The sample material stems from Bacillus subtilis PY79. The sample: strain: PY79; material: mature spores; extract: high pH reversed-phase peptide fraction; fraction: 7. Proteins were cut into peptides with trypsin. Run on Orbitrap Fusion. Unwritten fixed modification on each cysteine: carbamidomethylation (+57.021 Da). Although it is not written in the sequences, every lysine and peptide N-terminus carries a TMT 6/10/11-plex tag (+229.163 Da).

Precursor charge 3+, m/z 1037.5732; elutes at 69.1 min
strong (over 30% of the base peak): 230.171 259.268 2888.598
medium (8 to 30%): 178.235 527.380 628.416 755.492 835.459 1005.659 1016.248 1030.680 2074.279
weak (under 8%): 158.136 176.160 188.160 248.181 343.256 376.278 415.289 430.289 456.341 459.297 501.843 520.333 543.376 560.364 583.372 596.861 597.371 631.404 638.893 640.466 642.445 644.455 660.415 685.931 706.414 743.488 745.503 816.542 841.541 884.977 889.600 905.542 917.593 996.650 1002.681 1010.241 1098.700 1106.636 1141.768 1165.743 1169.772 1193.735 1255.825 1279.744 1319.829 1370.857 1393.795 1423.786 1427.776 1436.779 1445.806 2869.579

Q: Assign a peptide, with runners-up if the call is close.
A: GKTATIYM[+15.9949]TFENSKEWGSK
Certainty: 99%

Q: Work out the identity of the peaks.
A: 230.171 -> intact tag, 1016.248 -> prec-CH4SO^3, 1030.680 -> b6, 835.459 -> y5, 376.278 -> y1, 917.593 -> b5, 706.414 -> y4, 520.333 -> y3, 1279.744 -> y7, 1393.795 -> y8, 597.371 -> b7^2, 1165.743 -> a7, 816.542 -> b4, 459.297 -> b5^2, 1002.681 -> a6, 1193.735 -> b7, 644.455 -> b2, 889.600 -> a5, 745.503 -> b3, 596.861 -> y6^2

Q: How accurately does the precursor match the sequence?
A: +1.5 ppm, based on a calculated m/z of 1037.5716.

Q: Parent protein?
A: Spore coat protein GerQ (gerQ, P39620), residues 108 to 126.

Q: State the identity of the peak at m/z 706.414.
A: The m/z 706.414 peak is y4, meaning the last 4 residues (WGSK), charge 1+.

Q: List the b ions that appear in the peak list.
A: b2, b3, b4, b5, b6 and b7.